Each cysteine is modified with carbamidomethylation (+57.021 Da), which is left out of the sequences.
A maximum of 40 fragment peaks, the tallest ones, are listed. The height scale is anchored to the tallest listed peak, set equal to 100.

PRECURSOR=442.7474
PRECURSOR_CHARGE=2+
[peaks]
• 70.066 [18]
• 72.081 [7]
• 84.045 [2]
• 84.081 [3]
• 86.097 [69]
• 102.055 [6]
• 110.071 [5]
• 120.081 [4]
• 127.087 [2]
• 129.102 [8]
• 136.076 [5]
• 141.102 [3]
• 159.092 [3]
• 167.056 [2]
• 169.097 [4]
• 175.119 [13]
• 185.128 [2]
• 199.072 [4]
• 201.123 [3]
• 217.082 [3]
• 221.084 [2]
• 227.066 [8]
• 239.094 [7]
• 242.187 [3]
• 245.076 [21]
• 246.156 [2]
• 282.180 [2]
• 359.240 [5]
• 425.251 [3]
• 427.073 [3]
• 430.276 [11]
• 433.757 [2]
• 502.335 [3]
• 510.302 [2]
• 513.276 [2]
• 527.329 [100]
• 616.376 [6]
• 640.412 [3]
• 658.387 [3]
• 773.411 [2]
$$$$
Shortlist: {"EDIPALAR": "99%"}
Elemental formula: C38H65N11O13; Matched intensity: 77%; Cleavages seen: 6 of 7; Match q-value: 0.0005; Order taken from the database: E1-D2
Peak assignments: imm(P) (70.066), imm(E-H2O) (84.045), imm(L/I) (86.097), a1 (102.055), internal-PA-CO (141.102), internal-PA (169.097), y1 (175.119), internal-AL (185.128), a2 (217.082), b2-H2O (227.066), b2 (245.076), y2 (246.156), internal-IPA (282.180), y3 (359.240), y4 (430.276), y5-NH3 (510.302), y5 (527.329), y6 (640.412)

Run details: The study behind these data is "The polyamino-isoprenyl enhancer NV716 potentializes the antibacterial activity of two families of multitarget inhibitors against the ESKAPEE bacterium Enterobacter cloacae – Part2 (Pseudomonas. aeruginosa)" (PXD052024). The analysed material came from Pseudomonas aeruginosa BWHPSA046. Digestion enzyme: trypsin. The experiment used Q Exactive Plus as its mass spectrometer. Charge deconvolution was applied to those fragments whose charge was readable.